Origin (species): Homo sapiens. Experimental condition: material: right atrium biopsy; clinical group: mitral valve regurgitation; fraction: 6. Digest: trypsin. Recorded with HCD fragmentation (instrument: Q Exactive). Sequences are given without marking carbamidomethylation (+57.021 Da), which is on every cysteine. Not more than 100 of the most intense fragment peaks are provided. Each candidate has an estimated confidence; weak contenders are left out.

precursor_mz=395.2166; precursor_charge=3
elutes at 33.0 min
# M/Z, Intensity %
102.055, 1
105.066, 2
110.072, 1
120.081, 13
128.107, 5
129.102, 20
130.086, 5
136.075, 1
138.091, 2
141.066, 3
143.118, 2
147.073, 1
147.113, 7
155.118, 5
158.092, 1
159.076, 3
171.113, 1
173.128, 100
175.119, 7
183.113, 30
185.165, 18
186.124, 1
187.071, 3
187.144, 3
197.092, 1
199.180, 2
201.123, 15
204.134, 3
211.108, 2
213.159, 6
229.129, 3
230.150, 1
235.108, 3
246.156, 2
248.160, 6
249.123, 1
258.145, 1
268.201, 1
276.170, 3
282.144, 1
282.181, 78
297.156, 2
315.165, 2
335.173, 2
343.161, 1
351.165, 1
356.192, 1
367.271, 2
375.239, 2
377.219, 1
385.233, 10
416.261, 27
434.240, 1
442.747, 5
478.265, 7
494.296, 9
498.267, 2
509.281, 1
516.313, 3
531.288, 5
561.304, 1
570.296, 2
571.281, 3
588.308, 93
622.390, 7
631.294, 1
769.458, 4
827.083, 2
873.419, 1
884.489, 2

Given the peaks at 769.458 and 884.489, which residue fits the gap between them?
They sit 115.031 apart, and that matches aspartate (D) (residue mass 115.027).

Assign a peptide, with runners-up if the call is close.
EVADFKVFTK (secure)

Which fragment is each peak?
{"102.06": "a1", "120.08": "Imm-F", "129.10": "y1-H2O", "130.09": "y1-NH3", "147.11": "y1", "201.12": "a2", "211.11": "b2-H2O", "230.15": "y2-H2O", "248.16": "y2", "282.14": "b3-H2O", "377.22": "y3-H2O", "385.23": "y6++", "442.75": "y7++", "478.27": "y8++", "494.30": "y4", "622.39": "y5", "769.46": "y6", "884.49": "y7"}

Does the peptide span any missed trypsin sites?
Missed cleavages: 1; C-terminal to K6.

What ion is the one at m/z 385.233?
The ion at m/z 385.233 is y6++, corresponding to the last 6 residues (FKVFTK), charge 2+.